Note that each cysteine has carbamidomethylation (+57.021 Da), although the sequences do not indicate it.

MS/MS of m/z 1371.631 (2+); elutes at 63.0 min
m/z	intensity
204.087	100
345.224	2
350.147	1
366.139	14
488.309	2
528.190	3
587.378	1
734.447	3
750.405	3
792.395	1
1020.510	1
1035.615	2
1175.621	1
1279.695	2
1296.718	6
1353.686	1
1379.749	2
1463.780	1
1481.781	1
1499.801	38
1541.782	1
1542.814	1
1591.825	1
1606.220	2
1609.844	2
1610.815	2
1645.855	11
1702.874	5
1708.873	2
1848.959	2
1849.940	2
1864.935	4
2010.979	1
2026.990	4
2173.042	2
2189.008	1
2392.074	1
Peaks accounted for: 204.087 = oxonium HexNAc | 366.139 = oxonium HexHexNAc | 488.309 = y4 | 528.190 = oxonium Hex2HexNAc | 587.378 = y5 | 734.447 = y6 | 750.405 = Y1++ | 792.395 = b7-NH3 | 1020.510 = b9-NH3 | 1035.615 = y9 | 1296.718 = Y0 | 1499.801 = Y1 | 1645.855 = Y1+Fuc | 1702.874 = Y2 | 1848.959 = Y2+Fuc | 1864.935 = Y3 | 2026.990 = Y4 | 2189.008 = Y5
Call: FN(HexNAc4Hex3Fuc1)STLFVDIIK isolated at M+1 90%
Mods: an N-glycan of composition HexNAc4Hex3Fuc1 on N2
Elemental formula: C118H189N17O56
Backbone bonds with an ion: 4 of 10
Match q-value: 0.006
Protein's organism: Psylliodes chrysocephalus
Stretches of unproven order: F1-N2, S3-L5, D8-K11

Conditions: The biological material was derived from Psylliodes chrysocephalus. The digestion used trypsin. Note that the data were acquired on Q Exactive with HCD fragmentation.